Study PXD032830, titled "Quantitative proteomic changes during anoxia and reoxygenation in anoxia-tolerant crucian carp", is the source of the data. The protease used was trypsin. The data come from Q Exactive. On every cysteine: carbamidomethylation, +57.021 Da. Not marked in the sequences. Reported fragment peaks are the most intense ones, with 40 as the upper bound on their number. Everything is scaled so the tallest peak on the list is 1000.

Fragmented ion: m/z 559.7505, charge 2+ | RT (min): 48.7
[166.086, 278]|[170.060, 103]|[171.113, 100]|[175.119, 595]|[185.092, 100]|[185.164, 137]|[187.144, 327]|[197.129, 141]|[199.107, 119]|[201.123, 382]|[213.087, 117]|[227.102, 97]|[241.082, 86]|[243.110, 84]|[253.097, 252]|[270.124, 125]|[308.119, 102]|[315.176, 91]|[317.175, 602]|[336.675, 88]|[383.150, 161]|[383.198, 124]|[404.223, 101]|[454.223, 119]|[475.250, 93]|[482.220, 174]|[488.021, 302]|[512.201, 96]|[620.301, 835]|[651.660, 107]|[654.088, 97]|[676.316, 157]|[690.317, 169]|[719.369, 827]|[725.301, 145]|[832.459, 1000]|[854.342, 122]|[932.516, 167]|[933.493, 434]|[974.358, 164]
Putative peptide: GMHGVNEEVF
Reliability: 0.85
PTMs: none
Molecular formula: C48H71N13O16S
Monoisotopic mass: 1117.4862 Da
Bond coverage: 5 of 9
Stretches of unproven order: G1-G4, N6-E7
Matched peaks: y_1 (166.086), b_5 (482.220), b_4 (383.150), b_7 (725.301), b_8 (854.342), a_5 (454.223), b_3-H2O (308.119)